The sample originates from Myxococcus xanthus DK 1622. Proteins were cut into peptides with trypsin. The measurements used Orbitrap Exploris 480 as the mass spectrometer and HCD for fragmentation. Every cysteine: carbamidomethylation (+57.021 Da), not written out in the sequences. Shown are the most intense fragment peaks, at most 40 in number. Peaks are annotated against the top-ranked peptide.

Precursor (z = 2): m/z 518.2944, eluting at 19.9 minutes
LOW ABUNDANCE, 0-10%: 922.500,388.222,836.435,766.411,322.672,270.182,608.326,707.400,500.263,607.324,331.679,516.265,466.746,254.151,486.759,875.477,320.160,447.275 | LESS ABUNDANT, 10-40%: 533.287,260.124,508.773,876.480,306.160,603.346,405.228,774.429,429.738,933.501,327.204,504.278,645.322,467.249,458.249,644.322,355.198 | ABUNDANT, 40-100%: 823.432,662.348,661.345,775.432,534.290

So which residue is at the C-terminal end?
The residue is arginine (R).

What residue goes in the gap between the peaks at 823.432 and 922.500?
The match is valine (V): gap 99.068, residue mass 99.068.

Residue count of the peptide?
The peptide is 9 residues long.

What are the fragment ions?
* 270.18 = b3
* 320.16 = int VGY
* 504.28 = y4
* 603.35 = y5
* 766.41 = y6
* 823.43 = y7
* 922.50 = y8

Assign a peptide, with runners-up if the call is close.
LVGYVTVER
Reliability: 99%

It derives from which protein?
Acetyltransferase, GNAT family (MXAN_6704, Q1CXQ2), residues 84 to 92.

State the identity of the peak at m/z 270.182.
Peak m/z 270.182 -> b3: the first 3 residues (LVG), charge 1+.